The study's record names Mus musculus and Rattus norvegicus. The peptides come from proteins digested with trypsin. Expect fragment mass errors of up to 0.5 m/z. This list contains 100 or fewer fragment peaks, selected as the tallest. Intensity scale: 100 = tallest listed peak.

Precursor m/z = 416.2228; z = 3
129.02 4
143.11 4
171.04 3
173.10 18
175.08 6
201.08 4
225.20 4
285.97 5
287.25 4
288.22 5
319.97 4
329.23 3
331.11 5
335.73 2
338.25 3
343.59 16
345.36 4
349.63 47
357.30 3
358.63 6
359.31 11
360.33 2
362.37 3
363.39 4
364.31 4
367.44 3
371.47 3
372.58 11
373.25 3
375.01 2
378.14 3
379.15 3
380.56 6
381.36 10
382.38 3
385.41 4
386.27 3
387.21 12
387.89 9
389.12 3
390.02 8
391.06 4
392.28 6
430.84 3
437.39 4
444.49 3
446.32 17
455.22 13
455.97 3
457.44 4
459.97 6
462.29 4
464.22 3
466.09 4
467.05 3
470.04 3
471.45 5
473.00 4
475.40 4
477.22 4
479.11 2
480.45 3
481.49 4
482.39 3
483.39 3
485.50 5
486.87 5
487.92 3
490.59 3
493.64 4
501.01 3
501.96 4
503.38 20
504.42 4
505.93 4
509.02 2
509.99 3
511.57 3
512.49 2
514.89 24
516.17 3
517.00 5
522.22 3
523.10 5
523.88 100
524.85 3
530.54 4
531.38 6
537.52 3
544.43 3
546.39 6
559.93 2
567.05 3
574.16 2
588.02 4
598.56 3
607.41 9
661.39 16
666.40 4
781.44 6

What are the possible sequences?
SLHKDYGSALR (99%)

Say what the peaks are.
173.10 [a2]; 201.08 [b2]; 288.22 [y2]; 338.25 [b3]; 349.63 [y9^3]; 359.31 [y3]; 360.33 [y3 M+1]; 372.58 [b6^2]; 387.21 [y10^3]; 446.32 [y4]; 455.22 [y8^2]; 503.38 [y5]; 504.42 [y5 M+1]; 514.89 [y9-H2O^2]; 523.88 [y9^2]; 666.40 [y6]; 781.44 [y7]

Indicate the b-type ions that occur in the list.
b2, b3 and b6.

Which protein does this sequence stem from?
Protein tweety homolog 1 (Ttyh1, Q9D3A9, Mus musculus), residues 372 to 382; the same sequence is also encoded elsewhere (other genes: 2).

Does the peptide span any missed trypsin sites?
1, namely after K4.